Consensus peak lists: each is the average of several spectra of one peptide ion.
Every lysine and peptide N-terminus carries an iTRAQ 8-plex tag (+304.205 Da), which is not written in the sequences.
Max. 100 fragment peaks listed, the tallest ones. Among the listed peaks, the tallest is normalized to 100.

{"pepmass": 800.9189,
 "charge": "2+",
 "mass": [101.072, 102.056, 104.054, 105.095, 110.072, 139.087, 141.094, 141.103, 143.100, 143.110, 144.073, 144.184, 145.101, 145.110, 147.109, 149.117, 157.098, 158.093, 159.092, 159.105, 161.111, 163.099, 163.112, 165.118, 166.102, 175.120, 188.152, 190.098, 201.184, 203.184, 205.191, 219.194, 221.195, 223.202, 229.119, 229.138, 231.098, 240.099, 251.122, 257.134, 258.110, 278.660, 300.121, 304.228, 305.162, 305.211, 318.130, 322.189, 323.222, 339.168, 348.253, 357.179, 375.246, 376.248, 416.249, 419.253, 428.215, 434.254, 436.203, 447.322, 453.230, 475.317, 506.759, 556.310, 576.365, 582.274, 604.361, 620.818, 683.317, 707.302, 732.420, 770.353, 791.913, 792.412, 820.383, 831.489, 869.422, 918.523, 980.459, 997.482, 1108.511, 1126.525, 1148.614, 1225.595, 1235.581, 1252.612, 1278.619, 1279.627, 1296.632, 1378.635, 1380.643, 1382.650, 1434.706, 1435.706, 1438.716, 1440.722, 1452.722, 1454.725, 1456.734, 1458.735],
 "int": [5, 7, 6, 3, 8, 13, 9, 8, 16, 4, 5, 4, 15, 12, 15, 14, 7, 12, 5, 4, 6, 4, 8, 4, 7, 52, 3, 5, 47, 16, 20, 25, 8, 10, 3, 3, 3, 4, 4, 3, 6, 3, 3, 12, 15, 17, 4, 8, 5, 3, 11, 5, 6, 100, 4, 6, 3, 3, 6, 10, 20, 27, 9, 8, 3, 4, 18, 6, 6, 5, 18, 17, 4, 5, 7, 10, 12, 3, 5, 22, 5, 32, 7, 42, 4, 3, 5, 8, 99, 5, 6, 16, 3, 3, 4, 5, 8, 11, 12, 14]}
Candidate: AVEQVSTEMFR (99%)
Calculated mass: 1599.8233 Da; Source protein: Aconitate hydratase A (acnA, P25516); Protein's organism: Escherichia coli; Stretches of unproven order: none
What each peak is: imm. Q (101.072), imm. E (102.056), imm. M (104.054), y1-NH3 (158.093), y1 (175.120), int VE (229.119), int TE (231.098), int EQ-H2O (240.099), int EQ (258.110), int STE-H2O (300.121), y2-NH3 (305.162), cleaved tag (305.211), int STE (318.130), y2 (322.189), int VEQ-H2O (339.168), a1 (348.253), int VEQ (357.179), b1 (376.248), y3-NH3 (436.203), a2 (447.322), y3 (453.230), b2 (475.317), a3 (576.365), y4 (582.274), b3 (604.361), y5 (683.317), b4 (732.420), y6 (770.353), precursor-H2O(2+) (791.913), precursor-NH3(2+) (792.412), b5 (831.489), y7 (869.422), b6 (918.523), y8-NH3 (980.459), y8 (997.482), y9-H2O (1108.511), y9 (1126.525), b8 (1148.614), y10 (1225.595)

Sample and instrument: organism=Escherichia coli. The technique used to fragment the peptides was HCD.